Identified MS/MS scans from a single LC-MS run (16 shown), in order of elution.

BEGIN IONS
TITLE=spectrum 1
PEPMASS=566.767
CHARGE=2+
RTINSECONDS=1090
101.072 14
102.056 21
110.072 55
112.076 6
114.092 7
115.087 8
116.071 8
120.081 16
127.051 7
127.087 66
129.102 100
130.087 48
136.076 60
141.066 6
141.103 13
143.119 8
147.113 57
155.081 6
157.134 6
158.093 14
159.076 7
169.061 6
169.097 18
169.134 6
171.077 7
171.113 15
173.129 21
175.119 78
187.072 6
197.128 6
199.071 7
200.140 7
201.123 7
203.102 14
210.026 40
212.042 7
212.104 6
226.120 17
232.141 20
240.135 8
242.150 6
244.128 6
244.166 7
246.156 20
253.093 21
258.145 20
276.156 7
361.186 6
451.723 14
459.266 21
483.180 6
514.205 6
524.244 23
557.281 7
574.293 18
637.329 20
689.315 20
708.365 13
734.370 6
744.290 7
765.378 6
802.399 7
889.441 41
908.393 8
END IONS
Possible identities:
  TEHDFNLEK, probability 0.99
Molecular formula: C49H73N13O18
Share of listed intensity explained: 33%
Cleavages seen: 6 of 8
Protein's organism: Phaeodactylum tricornutum
Residues the ladder does not order: T1-E2, F5-N6
Peak identities: 102.06 is immonium E, 110.07 is immonium H, 120.08 is immonium F, 129.10 is y1-H2O, 130.09 is y1-NH3, 147.11 is y1, 203.10 is a2, 258.15 is y2-H2O, 276.16 is y2, 451.72 is y7(2+), 483.18 is b4, 514.21 is internal HDFN, 744.29 is b6, 765.38 is y6

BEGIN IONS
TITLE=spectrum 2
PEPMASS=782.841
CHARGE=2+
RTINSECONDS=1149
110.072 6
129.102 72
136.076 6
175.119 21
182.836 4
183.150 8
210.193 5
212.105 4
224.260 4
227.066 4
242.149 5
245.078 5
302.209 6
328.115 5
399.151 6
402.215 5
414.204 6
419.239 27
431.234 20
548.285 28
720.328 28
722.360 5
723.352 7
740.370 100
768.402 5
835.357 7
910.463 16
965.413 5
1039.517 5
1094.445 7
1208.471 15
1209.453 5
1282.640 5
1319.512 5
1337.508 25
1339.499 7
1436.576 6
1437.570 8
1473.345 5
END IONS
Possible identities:
  KVEDEEDGDEPFR, probability 0.99
Molecular formula: C65H97N17O28
Share of listed intensity explained: 35%
Cleavages seen: 8 of 12
Protein's organism: Phaeodactylum tricornutum
Residues the ladder does not order: D4-E6, G8-D9, P11-F12
Peak identities: 175.12 is y1, 399.15 is internal GDEP, 402.22 is y3-NH3, 419.24 is y3, 548.29 is y4, 720.33 is y6, 835.36 is y7, 1208.47 is y10, 1319.51 is y11-H2O, 1337.51 is y11, 1436.58 is y12, 1437.57 is y12 iso1

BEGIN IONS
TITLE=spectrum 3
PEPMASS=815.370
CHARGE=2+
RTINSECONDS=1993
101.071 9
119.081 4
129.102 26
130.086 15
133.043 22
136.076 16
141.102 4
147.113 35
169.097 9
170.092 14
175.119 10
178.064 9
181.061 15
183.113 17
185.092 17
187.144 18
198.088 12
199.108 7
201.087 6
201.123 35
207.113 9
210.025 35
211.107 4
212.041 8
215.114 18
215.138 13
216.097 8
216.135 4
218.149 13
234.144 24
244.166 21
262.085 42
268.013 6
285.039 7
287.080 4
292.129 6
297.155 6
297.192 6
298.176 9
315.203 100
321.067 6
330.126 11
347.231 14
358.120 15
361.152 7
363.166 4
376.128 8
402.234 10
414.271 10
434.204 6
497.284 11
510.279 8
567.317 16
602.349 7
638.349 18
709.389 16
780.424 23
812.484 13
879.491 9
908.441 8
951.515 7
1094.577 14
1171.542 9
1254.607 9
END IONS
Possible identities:
  GGTC[Carbamidomethyl]C[Carbamidomethyl]GSAVAAAGYISK, probability 0.99
Molecular formula: C66H108N20O24S2
Share of listed intensity explained: 36%
Cleavages seen: 11 of 16
Protein's organism: Phaeodactylum tricornutum
Residues the ladder does not order: G1-T3, G6-A8, G13-Y14
Peak identities: 129.10 is y1-H2O, 130.09 is y1-NH3, 133.04 is immonium C(cam), 136.08 is immonium Y, 147.11 is y1, 198.09 is b3-H2O, 216.10 is b3, 216.14 is y2-H2O, 234.14 is y2, 292.13 is internal AGY, 347.23 is y3, 358.12 is b4-H2O, 363.17 is internal AAGY, 376.13 is b4, 510.28 is y11-H2O(2+), 567.32 is y5, 638.35 is y6, 709.39 is y7, 780.42 is y8, 879.49 is y9, 1094.58 is y12, 1254.61 is y13

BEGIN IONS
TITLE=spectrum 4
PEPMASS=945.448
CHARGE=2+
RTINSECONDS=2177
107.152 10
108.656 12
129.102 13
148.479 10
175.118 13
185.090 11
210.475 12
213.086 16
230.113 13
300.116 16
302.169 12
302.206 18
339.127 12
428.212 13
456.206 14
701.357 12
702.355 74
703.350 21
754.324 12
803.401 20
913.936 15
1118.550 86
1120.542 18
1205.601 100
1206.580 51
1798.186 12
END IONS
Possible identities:
  GATPDSGVSPFATPQSQSR, probability 0.90
Molecular formula: C79H124N24O30
Share of listed intensity explained: 61%
Cleavages seen: 6 of 18
Protein's organism: Phaeodactylum tricornutum
Residues the ladder does not order: G1-T3, P4-V8, P10-A12, P14-S18
Peak identities: 175.12 is y1, 185.09 is internal SP, 213.09 is internal PD, 230.11 is b3, 300.12 is internal PDS, 456.21 is internal PDSGV, 702.36 is y6, 754.32 is b9-H2O, 803.40 is y7, 1118.55 is y10, 1205.60 is y11

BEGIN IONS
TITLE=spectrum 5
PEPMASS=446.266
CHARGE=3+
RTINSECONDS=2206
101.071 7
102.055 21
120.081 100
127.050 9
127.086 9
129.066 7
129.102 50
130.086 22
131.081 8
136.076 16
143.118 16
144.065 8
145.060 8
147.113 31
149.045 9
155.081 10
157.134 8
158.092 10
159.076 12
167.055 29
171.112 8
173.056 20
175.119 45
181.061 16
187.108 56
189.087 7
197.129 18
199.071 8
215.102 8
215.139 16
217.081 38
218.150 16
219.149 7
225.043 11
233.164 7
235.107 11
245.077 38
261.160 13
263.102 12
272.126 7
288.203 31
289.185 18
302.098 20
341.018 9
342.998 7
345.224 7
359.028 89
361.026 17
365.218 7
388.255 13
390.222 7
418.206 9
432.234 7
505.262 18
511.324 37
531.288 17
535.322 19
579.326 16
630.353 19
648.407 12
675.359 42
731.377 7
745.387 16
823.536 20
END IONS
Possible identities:
  VGDEIALKPGPIK, probability 0.90
Molecular formula: C61H105N15O18
Share of listed intensity explained: 15%
Cleavages seen: 4 of 12
Protein's organism: Phaeodactylum tricornutum
Residues the ladder does not order: V1-D3, E4-I5, A6-K8, P9-I12
Peak identities: 102.06 is immonium E, 129.10 is a2, 130.09 is y1-NH3, 147.11 is y1, 272.13 is b3, 511.32 is y5, 823.54 is y8

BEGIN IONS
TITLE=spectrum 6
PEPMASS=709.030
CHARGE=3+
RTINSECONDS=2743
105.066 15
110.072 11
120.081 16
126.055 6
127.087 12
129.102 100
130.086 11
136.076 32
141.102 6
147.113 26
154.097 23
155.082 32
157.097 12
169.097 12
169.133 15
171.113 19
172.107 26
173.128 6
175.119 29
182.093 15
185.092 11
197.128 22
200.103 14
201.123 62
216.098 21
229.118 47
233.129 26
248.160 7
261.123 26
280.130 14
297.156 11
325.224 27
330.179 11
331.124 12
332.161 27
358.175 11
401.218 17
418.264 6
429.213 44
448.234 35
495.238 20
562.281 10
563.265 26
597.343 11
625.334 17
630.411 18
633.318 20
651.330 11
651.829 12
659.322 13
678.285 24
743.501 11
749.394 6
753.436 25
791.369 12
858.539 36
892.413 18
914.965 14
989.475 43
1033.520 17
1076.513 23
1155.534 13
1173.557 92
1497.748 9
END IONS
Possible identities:
  QAPPYAPVKPSPTIDDC[Carbamidomethyl]IR, probability 0.99
Molecular formula: C94H149N25O29S
Share of listed intensity explained: 45%
Cleavages seen: 13 of 18
Protein's organism: Phaeodactylum tricornutum
Residues the ladder does not order: Q1-A2, P4-A6, P7-V8, C17-I18
Peak identities: 136.08 is immonium Y, 172.11 is a2, 175.12 is y1, 182.09 is b2-H2O, 200.10 is b2, 280.13 is b3-NH3, 297.16 is b3, 325.22 is internal PVK, 332.16 is internal PYA, 358.18 is internal PPY, 429.21 is internal APPY, 448.23 is y3, 495.24 is y8(2+), 563.27 is y4, 625.33 is internal PPYAPV, 651.33 is y11(2+), 651.83 is y11(2+) iso1, 678.29 is y5, 749.39 is y13(2+), 791.37 is y6, 892.41 is y7, 914.97 is y16(2+), 989.48 is y8, 1076.51 is y9, 1155.53 is y10-H2O, 1173.56 is y10

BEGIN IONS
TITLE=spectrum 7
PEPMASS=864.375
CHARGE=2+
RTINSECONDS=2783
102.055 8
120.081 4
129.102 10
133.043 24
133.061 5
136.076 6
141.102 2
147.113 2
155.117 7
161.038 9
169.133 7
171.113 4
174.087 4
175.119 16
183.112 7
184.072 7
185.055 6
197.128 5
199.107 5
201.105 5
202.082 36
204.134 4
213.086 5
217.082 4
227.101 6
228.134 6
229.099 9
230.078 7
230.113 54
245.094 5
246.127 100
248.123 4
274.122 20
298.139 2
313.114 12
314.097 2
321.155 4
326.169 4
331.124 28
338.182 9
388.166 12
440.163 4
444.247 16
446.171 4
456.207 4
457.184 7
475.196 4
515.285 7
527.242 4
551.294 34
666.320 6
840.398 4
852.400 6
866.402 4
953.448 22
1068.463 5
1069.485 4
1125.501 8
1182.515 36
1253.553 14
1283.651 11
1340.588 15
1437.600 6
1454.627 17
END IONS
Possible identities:
  C[Carbamidomethyl]INSAGGDTWDNVYR, probability 0.99
Molecular formula: C72H106N22O26S
Share of listed intensity explained: 64%
Cleavages seen: 11 of 14
Protein's organism: Phaeodactylum tricornutum
Residues the ladder does not order: C1-I2, G7-D8, N12-V13
Peak identities: 133.04 is a1, 136.08 is immonium Y, 174.09 is internal NS-CO, 175.12 is y1, 184.07 is internal NS-H2O, 202.08 is internal NS, 217.08 is internal DT, 228.13 is internal IN, 230.08 is internal DN, 246.13 is a2, 274.12 is b2, 321.16 is y2-NH3, 331.12 is internal GGDT, 338.18 is y2, 388.17 is b3, 457.18 is b4-H2O, 475.20 is b4, 551.29 is y4, 666.32 is y5, 852.40 is y6, 953.45 is y7, 1125.50 is y9, 1182.52 is y10, 1253.55 is y11, 1340.59 is y12, 1437.60 is y13-NH3, 1454.63 is y13

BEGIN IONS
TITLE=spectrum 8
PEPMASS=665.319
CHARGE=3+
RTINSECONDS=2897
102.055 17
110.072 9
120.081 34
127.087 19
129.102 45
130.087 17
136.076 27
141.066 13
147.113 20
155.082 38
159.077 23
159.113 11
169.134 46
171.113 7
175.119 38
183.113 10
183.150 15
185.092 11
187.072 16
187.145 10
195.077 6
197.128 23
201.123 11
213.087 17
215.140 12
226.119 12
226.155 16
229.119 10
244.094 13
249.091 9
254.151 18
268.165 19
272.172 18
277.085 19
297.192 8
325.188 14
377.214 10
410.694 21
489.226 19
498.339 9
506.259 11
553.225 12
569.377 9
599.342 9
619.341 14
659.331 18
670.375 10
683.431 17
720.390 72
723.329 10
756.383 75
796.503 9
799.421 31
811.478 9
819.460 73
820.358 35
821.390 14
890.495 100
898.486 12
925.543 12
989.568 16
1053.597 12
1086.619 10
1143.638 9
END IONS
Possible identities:
  KDIELAEVEM[Oxidation]PGLM[Oxidation]AC[Carbamidomethyl]R, probability 0.90
Molecular formula: C82H140N22O29S3
Share of listed intensity explained: 23%
Cleavages seen: 8 of 16
Protein's organism: Phaeodactylum tricornutum
Residues the ladder does not order: K1-L5, E9-M10, G12-L13, M14-C16
Peak identities: 102.06 is immonium E, 175.12 is y1, 226.12 is b2-H2O, 410.69 is y7(2+), 489.23 is y4-CH4SO, 553.23 is y4, 599.34 is b5, 659.33 is y6-CH4SO, 670.38 is b6, 723.33 is y6, 756.38 is y7-CH4SO, 799.42 is b7, 821.39 is b15-H2O(2+), 898.49 is b8

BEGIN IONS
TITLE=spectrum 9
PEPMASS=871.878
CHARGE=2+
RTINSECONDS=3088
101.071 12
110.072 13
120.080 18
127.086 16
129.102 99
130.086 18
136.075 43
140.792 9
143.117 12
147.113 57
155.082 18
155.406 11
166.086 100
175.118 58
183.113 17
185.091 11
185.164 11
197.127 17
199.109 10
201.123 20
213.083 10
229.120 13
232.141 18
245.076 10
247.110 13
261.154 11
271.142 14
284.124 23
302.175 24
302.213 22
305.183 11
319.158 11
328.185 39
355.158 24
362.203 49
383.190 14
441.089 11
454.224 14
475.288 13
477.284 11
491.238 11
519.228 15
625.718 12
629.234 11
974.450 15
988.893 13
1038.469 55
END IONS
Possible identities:
  VM[Oxidation]DDDIGFDDEIGSAK, probability 0.90
Molecular formula: C72H111N17O31S
Share of listed intensity explained: 36%
Cleavages seen: 7 of 15
Protein's organism: Phaeodactylum tricornutum
Residues the ladder does not order: V1-M2, D3-I6, F8-E11, S14-A15
Peak identities: 120.08 is immonium F, 129.10 is y1-H2O, 130.09 is y1-NH3, 147.11 is y1, 183.11 is b2-CH4SO, 201.12 is y2-NH3, 247.11 is b2, 305.18 is y3, 362.20 is y4, 475.29 is y5, 491.24 is y9(2+), 1038.47 is y10

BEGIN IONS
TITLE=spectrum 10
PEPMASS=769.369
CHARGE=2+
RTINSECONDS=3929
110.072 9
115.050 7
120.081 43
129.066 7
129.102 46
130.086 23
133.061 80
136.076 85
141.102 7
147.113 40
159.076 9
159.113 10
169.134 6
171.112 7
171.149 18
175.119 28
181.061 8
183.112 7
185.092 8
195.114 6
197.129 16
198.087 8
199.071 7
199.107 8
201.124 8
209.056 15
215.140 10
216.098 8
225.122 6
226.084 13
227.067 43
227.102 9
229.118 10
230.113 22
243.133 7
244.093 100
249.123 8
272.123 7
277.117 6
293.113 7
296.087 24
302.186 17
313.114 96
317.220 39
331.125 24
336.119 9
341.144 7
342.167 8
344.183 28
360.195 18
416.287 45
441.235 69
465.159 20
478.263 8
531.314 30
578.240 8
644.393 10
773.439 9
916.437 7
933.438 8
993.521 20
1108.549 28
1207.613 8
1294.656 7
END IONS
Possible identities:
  DQSVDGYEIDVGLK, probability 0.99
Molecular formula: C66H104N16O26
Share of listed intensity explained: 58%
Cleavages seen: 10 of 13
Protein's organism: Phaeodactylum tricornutum
Residues the ladder does not order: D1-Q2, G6-Y7, G12-L13
Peak identities: 129.10 is y1-H2O, 130.09 is y1-NH3, 136.08 is immonium Y, 147.11 is y1, 171.11 is internal GL, 201.12 is internal ID-CO, 215.14 is internal EI-CO, 216.10 is a2, 225.12 is internal EI-H2O, 226.08 is b2-H2O, 227.07 is b2-NH3, 229.12 is internal ID, 243.13 is internal EI, 244.09 is b2, 272.12 is internal VDG, 293.11 is internal YE, 313.11 is b3-H2O, 317.22 is y3, 331.13 is b3, 336.12 is internal DGY, 416.29 is y4, 465.16 is internal DGYE, 531.31 is y5, 644.39 is y6, 773.44 is y7, 993.52 is y9, 1108.55 is y10, 1207.61 is y11, 1294.66 is y12

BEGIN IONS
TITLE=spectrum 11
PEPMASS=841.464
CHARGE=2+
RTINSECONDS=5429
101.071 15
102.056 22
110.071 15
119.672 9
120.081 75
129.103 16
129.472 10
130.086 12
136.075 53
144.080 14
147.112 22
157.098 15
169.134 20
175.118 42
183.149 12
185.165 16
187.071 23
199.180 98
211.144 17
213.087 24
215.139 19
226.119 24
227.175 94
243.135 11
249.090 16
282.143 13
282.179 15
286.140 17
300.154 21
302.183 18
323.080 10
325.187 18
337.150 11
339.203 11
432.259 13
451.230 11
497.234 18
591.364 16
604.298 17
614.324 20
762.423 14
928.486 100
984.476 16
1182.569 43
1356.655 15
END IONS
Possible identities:
  LLVGEIEPQVGDVWK, probability 0.90
Molecular formula: C78H124N18O23
Share of listed intensity explained: 45%
Cleavages seen: 5 of 14
Protein's organism: Phaeodactylum tricornutum
Residues the ladder does not order: V3-E7, P8-V10, G11-D12, V13-W14
Peak identities: 101.07 is immonium Q, 102.06 is immonium E, 129.10 is y1-H2O, 130.09 is y1-NH3, 147.11 is y1, 199.18 is a2, 227.18 is b2, 282.14 is internal GEI-H2O, 286.14 is internal VGE, 300.15 is internal GEI, 325.19 is internal PQV, 432.26 is y3, 497.23 is internal PQVGD, 604.30 is y5, 928.49 is y8

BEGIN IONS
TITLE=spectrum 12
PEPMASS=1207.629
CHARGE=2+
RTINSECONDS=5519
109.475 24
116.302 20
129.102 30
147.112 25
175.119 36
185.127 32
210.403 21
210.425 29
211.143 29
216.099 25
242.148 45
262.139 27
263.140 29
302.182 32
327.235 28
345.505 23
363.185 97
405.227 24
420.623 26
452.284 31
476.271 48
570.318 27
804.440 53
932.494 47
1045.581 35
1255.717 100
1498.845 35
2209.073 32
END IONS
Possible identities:
  LAGIGQDNFGDAPLIQSQIITDK, probability 0.90
Molecular formula: C106H172N28O36
Share of listed intensity explained: 59%
Cleavages seen: 10 of 22
Protein's organism: Phaeodactylum tricornutum
Residues the ladder does not order: L1-A2, I4-A12, P13-L14, S17-I19
Peak identities: 129.10 is y1-H2O, 147.11 is y1, 185.13 is b2, 211.14 is internal PL, 242.15 is b3, 262.14 is y2, 363.19 is y3, 452.28 is internal PLIQ, 476.27 is y4, 804.44 is y7, 932.49 is y8, 1045.58 is y9, 1255.72 is y11

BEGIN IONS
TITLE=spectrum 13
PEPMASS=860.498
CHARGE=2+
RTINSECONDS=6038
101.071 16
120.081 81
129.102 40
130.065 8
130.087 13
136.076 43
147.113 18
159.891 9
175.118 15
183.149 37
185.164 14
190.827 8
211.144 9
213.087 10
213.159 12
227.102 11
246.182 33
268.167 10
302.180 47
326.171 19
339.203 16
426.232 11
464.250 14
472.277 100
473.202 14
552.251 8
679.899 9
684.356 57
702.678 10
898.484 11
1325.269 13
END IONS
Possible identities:
  IVSPLQALTIPDPEVK, probability 0.90
Molecular formula: C79H134N18O24
Share of listed intensity explained: 50%
Cleavages seen: 6 of 15
Protein's organism: Phaeodactylum tricornutum
Residues the ladder does not order: I1-V2, S3-L8, T9-I10, P11-D12, P13-E14
Peak identities: 101.07 is immonium Q, 129.10 is y1-H2O, 130.09 is y1-NH3, 147.11 is y1, 185.16 is a2, 213.16 is b2, 246.18 is y2, 326.17 is internal IPD, 339.20 is internal PLQ, 426.23 is internal SPLQ, 472.28 is y4, 684.36 is y6, 898.48 is y8

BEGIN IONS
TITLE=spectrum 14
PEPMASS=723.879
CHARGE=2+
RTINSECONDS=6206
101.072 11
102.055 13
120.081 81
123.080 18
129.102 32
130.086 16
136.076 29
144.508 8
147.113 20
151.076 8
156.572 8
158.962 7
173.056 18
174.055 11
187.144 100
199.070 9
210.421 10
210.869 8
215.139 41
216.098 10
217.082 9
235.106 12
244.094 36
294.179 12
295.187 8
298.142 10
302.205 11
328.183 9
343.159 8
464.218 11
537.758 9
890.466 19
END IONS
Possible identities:
  TLENVLDVVEGMK, probability 0.90
Molecular formula: C62H107N15O22S
Share of listed intensity explained: 43%
Cleavages seen: 4 of 12
Protein's organism: Phaeodactylum tricornutum
Residues the ladder does not order: T1-L2, E3-V5, L6-V9, E10-M12
Peak identities: 102.06 is immonium E, 129.10 is y1-H2O, 130.09 is y1-NH3, 147.11 is y1, 187.14 is a2, 215.14 is b2, 343.16 is internal ENV, 464.22 is y4, 890.47 is y8

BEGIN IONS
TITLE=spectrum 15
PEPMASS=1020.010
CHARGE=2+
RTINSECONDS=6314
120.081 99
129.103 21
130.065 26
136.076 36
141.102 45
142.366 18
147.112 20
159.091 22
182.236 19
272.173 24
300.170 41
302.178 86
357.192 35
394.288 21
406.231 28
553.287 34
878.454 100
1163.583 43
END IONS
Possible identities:
  LWGYENLGVEPDIFTSAK, probability 0.90
Molecular formula: C95H139N21O29
Share of listed intensity explained: 70%
Cleavages seen: 7 of 17
Protein's organism: Phaeodactylum tricornutum
Residues the ladder does not order: L1-W2, Y4-L7, G8-E10, P11-I13, T15-A17
Peak identities: 120.08 is immonium F, 129.10 is y1-H2O, 136.08 is immonium Y, 147.11 is y1, 159.09 is immonium W, 272.17 is a2, 300.17 is b2, 357.19 is b3, 406.23 is y4, 553.29 is y5, 878.45 is y8, 1163.58 is y11

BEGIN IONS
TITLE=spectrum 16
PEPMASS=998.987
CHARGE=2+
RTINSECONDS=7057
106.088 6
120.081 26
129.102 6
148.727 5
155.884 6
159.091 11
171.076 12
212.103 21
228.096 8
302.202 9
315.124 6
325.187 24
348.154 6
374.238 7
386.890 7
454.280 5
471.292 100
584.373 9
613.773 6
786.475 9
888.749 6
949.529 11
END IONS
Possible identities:
  SGTSWDDWLYTTLPNLK, probability 0.90
Molecular formula: C92H133N21O29
Share of listed intensity explained: 69%
Cleavages seen: 5 of 16
Protein's organism: Phaeodactylum tricornutum
Residues the ladder does not order: S1-L9, N15-K17
Peak identities: 129.10 is y1-H2O, 159.09 is immonium W, 212.10 is internal PN, 228.10 is b3-H2O, 315.12 is b4-H2O, 325.19 is internal LPN, 374.24 is y3, 471.29 is y4, 584.37 is y5, 786.48 is y7, 949.53 is y8

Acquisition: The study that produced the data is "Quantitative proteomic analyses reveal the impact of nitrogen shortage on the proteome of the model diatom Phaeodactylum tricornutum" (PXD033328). The sample was obtained from Phaeodactylum tricornutum. Cleavage enzyme: trypsin. The peptide ions were fragmented by HCD; the mass spectrometer was Q Exactive HF.